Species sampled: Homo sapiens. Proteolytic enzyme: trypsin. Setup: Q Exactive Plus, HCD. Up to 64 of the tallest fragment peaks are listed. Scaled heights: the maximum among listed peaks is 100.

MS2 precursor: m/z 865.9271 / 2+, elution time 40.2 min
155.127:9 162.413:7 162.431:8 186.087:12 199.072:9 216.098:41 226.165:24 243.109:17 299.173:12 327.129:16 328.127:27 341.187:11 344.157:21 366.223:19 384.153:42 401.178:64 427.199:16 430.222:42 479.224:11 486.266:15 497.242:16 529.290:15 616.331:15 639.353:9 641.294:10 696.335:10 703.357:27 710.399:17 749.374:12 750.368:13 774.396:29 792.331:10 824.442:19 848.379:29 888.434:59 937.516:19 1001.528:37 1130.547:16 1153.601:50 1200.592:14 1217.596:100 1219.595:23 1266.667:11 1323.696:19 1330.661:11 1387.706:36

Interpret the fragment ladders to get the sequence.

The precursor at m/z 865.9271 with charge 2+ has a neutral mass of 1729.840 Da.

y series from the C-terminal end, starting value H2O + H+ (19.018):
y1 155.127: +136.109 = K(+8.01)
y2 226.165: +71.038 = A
y4 430.222: +204.057 = a gap consistent with C + T, or G + M(+15.99)
y5 529.290: +99.068 = V
y6 616.331: +87.041 = S
y7 703.357: +87.026 = S
y8 774.396: +71.039 = A
y9 888.434: +114.038 = N
y10 1001.528: +113.094 = L/I
y12 1217.596: +216.068 = a gap consistent with D + T, or E + S
y13 1330.661: +113.065 = L/I
Taking the last y ion from MH+ leaves 400.19 = a gap (residues unknown)

b ions in order from the N-terminus, measured from a proton (1.007):
b2 216.098: +215.091 = a gap consistent with N + T, or Q + S
b3 344.157: +128.059 = Q
b4 401.178: +57.021 = G

So far the sequence reads (215.091 Da)QGL(216.068 Da)LNASSV(204.057 Da)AK[+8.0142], with masses in place of the unread parts. Read L as L or I.

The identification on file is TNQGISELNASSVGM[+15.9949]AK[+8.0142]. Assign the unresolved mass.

Gap 215.091 -> TN (215.091)
Gap 216.068 -> SE (216.075)
Gap 204.057 -> GM[+15.9949] (204.057)
The whole peptide comes to 1729.840 Da, against 1729.840 measured.

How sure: almost certain
Interpreted peaks: 155.127 -> y1, 186.087 -> int(QG), 199.072 -> b2-NH3, 216.098 -> b2, 226.165 -> y2, 243.109 -> int(NQ), 299.173 -> int(QGI), 327.129 -> b3-NH3, 344.157 -> b3, 366.223 -> y4-CH4SO, 384.153 -> b4-NH3, 401.178 -> b4, 430.222 -> y4, 497.242 -> b5-NH3, 529.290 -> y5, 616.331 -> y6, 639.353 -> y7-CH4SO, 703.357 -> y7, 749.374 -> y15-H2O++, 774.396 -> y8, 824.442 -> y9-CH4SO, 888.434 -> y9, 937.516 -> y10-CH4SO, 1001.528 -> y10, 1130.547 -> y11, 1153.601 -> y12-CH4SO, 1217.596 -> y12, 1323.696 -> y14-CH4SO, 1330.661 -> y13, 1387.706 -> y14